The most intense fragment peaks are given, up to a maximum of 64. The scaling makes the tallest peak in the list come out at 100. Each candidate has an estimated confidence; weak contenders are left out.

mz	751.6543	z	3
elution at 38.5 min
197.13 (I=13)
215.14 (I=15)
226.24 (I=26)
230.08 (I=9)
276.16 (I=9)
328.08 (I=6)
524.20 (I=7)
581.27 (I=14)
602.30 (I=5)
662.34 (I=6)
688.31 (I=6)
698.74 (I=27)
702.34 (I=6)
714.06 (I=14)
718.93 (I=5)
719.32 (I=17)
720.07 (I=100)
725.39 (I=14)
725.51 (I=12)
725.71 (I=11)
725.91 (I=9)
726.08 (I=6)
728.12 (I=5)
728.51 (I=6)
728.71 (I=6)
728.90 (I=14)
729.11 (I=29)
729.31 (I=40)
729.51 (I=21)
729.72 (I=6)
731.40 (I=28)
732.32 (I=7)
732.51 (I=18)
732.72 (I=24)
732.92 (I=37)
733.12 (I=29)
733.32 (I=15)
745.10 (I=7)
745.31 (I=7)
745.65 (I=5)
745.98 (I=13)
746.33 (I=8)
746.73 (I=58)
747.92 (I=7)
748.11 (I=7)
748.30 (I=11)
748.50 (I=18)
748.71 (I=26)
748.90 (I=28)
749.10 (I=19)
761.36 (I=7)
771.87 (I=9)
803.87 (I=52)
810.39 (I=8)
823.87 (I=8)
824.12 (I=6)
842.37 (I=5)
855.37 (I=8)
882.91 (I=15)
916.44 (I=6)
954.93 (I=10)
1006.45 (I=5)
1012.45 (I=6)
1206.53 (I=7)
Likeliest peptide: DNDGSGTPGFVAESTGHQM[Oxidation]SSR, 90%
Modifications: oxidation on M19
Formula: C89H137N29O38S
Monoisotopic mass: 2251.9400 Da
Precursor error: +0.5 ppm
Precursor neutral mass: 2251.941 Da
Peaks accounted for: 230.08 b2, 328.08 b3-NH3, 745.65 p-H2O+++, 745.98 p-NH3+++, 746.33 y14-H2O++, 771.87 y15-CH4SO++, 803.87 y15++, 882.91 y17++, 954.93 y19++, 1006.45 y9, 1012.45 y20++, 1206.53 y11

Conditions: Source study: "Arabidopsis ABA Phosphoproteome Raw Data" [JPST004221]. The sample was sourced from Arabidopsis thaliana. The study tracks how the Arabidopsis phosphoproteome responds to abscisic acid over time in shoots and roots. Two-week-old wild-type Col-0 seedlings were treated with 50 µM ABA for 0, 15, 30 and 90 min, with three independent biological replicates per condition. Recorded for this sample: strain: Col-0; genotype: wild type; material: shoot; treatment: abscisic acid (ABA); dose: 50 µM; time: 90 min; extract: phosphopeptide enrichment (HAMMOC). For digestion, trypsin was used. MS instrument: Q Exactive | fragmentation: HCD.